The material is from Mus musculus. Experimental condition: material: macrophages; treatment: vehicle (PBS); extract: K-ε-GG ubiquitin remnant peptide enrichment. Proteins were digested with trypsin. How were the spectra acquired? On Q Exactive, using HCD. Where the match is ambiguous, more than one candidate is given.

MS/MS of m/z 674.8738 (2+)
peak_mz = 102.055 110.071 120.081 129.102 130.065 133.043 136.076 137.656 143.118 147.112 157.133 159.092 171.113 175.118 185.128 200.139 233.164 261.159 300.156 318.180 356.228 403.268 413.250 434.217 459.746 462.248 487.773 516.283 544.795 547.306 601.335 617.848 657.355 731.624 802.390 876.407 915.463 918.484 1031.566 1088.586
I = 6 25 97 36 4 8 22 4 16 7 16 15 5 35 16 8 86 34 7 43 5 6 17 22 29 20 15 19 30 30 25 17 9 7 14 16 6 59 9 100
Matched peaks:
1088.586	y8
120.081	immonium F
233.164	a2
918.484	y6
318.180	b3
175.118	y1
261.159	b2
547.306	y4
544.795	y8(2+)
459.746	y6(2+)
601.335	y9(2+)
434.217	y3
516.283	y7(2+)
413.250	b4-18
143.118	int LG-28
1031.566	y7
133.043	immonium C(cam)
102.055	immonium E
171.113	int LG
356.228	int LK[GG]
Shortlist: {"FLGLK[GG]ELC[Carbamidomethyl]VR": 0.99}
Modifications: a diglycine remnant of ubiquitin on K5 and carbamidomethylation on C8
Formula: C60H101N17O16S
Precursor error: -0.2 ppm
Backbone bonds with an ion: 7 of 9
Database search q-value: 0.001